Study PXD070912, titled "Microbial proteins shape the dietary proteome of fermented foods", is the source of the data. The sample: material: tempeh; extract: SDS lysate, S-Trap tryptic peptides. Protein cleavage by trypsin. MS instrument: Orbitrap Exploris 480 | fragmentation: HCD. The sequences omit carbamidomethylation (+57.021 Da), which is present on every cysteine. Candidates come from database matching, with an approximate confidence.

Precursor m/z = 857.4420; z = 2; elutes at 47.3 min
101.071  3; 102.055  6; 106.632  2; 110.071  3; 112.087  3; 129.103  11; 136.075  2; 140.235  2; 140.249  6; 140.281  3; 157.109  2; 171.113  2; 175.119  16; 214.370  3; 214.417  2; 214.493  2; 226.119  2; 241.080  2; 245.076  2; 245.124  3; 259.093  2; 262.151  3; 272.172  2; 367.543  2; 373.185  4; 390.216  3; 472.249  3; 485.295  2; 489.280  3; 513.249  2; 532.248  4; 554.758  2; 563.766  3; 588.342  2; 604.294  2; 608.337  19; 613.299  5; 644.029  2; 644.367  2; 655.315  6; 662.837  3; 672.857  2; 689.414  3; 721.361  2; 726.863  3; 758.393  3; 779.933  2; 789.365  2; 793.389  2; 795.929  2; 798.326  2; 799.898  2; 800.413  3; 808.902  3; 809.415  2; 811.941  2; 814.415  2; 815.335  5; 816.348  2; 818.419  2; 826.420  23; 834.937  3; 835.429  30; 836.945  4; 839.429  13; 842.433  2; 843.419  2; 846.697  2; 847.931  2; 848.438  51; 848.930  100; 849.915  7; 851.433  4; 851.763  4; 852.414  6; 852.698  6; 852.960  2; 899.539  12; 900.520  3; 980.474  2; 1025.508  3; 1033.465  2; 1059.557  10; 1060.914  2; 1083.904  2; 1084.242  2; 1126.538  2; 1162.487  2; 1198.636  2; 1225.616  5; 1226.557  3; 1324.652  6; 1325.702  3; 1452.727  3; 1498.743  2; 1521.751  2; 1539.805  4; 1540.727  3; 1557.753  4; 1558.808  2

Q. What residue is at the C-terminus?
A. Arginine (R).

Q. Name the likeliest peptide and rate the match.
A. PTGNERCPLTVVQSR
Certainty: very strong, 99%

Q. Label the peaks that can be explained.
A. Q immonium at 101.071; E immonium at 102.055; R-NH3 immonium at 112.087; y1-H2O at 157.109; a2 at 171.113; y1 at 175.119; y2-NH3 at 245.124; y2 at 262.151; y3-NH3 at 373.185; y3 at 390.216; y4-NH3 at 472.249; y4 at 489.280; b9++ at 513.249; b10-H2O++ at 554.758; b10++ at 563.766; y5 at 588.342; b11-H2O++ at 604.294; y10++ at 608.337; b11++ at 613.299; b6 at 655.315; b12++ at 662.837; y11++ at 672.857; y12-NH3++ at 721.361; b13++ at 726.863; y13++ at 758.393; b7-NH3 at 798.326; y14-H2O++ at 799.898; y14-NH3++ at 800.413; y14++ at 808.902; b7 at 815.335; prec-H2O++ at 848.438; prec-NH3++ at 848.930; y8 at 899.539; y9 at 1059.557; b10 at 1126.538; y10-NH3 at 1198.636; b11 at 1225.616; b12 at 1324.652; b13 at 1452.727; y13-NH3 at 1498.743; b14-H2O at 1521.751

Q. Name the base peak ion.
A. At m/z 848.930: prec-NH3++, corresponding to the whole peptide after loss of ammonia.